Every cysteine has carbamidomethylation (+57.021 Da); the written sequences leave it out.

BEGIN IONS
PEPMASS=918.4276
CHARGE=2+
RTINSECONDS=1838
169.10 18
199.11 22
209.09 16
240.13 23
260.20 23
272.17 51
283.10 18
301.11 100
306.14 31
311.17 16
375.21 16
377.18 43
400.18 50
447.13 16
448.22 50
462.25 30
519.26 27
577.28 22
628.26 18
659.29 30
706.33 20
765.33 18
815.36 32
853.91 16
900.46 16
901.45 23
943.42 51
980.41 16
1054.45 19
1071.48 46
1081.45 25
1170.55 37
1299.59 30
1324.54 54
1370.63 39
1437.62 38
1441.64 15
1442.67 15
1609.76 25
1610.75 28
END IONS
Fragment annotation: int PA (169.10) | a(2) (199.11) | b(2)-H2O (209.09) | int PAA (240.13) | y(2) (272.17) | int GNE-H2O (283.10) | int GNE (301.11) | b(3)-H2O (306.14) | int PAAA (311.17) | b(4)-H2O (377.18) | b(5)-H2O (448.22) | b(6)-H2O (519.26) | y(7) (815.36) | y(17)^2+ (853.91) | y(9) (943.42) | y(10)-NH3 (1054.45) | y(10) (1071.48) | y(11) (1170.55) | y(12) (1299.59) | y(13) (1370.63) | y(16) (1609.76) | y(16) isotope (1610.75)
Leading candidate: EPPAAAEVQGAGNENEPR
P(correct): 0.99
Bond coverage: 9 of 17 | Organism: Homo sapiens | Measured neutral mass: 1834.841 Da

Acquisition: The biological material was derived from Homo sapiens. The sample: material: retinal pigment epithelium, organelle-enriched fraction; clinical group: early AMD (Minnesota Grading System stage 2). Proteins were proteolysed with trypsin. The mass spectrometer was Orbitrap Fusion Lumos.